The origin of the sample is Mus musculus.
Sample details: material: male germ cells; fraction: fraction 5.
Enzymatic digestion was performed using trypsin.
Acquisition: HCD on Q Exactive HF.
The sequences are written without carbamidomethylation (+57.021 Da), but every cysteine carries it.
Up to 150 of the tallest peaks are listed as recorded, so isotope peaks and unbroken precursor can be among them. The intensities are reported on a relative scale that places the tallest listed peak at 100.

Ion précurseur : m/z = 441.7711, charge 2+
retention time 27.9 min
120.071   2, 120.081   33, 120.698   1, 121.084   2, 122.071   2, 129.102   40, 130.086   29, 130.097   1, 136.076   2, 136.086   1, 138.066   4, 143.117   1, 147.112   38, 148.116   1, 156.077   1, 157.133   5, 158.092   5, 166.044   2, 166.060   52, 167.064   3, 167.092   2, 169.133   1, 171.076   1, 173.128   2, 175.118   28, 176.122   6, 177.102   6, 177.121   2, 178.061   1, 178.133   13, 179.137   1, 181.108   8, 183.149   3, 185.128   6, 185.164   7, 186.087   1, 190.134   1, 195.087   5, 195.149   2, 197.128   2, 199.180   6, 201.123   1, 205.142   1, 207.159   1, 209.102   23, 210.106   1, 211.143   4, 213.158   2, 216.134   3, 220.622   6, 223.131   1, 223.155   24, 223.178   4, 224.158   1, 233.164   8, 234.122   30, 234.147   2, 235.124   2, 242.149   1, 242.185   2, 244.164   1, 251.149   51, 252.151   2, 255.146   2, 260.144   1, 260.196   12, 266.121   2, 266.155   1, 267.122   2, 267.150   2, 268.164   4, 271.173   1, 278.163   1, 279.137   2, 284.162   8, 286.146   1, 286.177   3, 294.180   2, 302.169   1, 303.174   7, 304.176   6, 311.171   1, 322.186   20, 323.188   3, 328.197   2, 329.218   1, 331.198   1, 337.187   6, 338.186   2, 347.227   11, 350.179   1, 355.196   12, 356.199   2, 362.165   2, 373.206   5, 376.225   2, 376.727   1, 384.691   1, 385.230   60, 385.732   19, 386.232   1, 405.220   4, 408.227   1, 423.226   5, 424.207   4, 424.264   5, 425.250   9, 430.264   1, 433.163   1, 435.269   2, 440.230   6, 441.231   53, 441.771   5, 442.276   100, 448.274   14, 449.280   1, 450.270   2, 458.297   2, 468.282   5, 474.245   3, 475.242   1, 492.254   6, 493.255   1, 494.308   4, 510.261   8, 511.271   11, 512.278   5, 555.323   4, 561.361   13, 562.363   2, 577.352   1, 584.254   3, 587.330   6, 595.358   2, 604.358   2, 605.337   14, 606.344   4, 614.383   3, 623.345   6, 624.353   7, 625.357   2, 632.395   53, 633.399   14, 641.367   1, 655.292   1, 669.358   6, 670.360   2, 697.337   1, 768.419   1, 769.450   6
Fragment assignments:
| m/z | ion |
|---|---|
| 147.112 | y1 +K |
| 260.196 | y2 +L |
| 347.227 | y3 +S |
| 448.274 | y4 +T |
| 561.361 | y5 +L |
| 632.395 | y6 +A |
| 769.450 | y7 +H |
| 385.230 | y7²⁺ |
| 251.149 | b2 +IH |
| 322.186 | b3 +A |
| 435.269 | b4 +L |
| 623.345 | b6 +TS |
| 129.102 | y1-H2O |
| 130.086 | y1-NH3 |
| 242.185 | y2-H2O |
| 329.218 | y3-H2O |
| 430.264 | y4-H2O |
| 614.383 | y6-H2O |
| 376.225 | y7-H2O²⁺ |
| 605.337 | b6-H2O |
| 303.174 | b6-H2O²⁺ |
| 223.155 | a2 |
| 441.771 | prec²⁺ |
| 157.133 | int(AL-CO) |
| 173.128 | int(SL-CO) |
| 181.108 | int(HA-CO) |
| 185.128 | int(AL) |
| 201.123 | int(SL) |
| 209.102 | int(HA) |
| 302.169 | int(LTS) |
| 373.206 | int(ALTS) |
| 148.116 | y1 13C |
| 210.106 | int(HA) 13C |
| 224.158 | a2 13C |
| 252.151 | b2 13C |
| 323.188 | b3 13C |
| 376.727 | y7-H2O²⁺ 13C |
| 385.732 | y7²⁺ 13C |
| 386.232 | y7²⁺ 13C2 |
| 449.280 | y4 13C |
| 562.363 | y5 13C |
| 606.344 | b6-H2O 13C |
| 633.399 | y6 13C |
Likeliest peptide: IHALTSLK, probability 99%
Calculated mass: 881.5335 Da
Precursor mass error: -6.6 ppm
Bonds covered: 7 of 7
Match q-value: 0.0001
From protein: Serine/threonine-protein kinase ATR (Atr, Q9JKK8)
Order taken from the database: none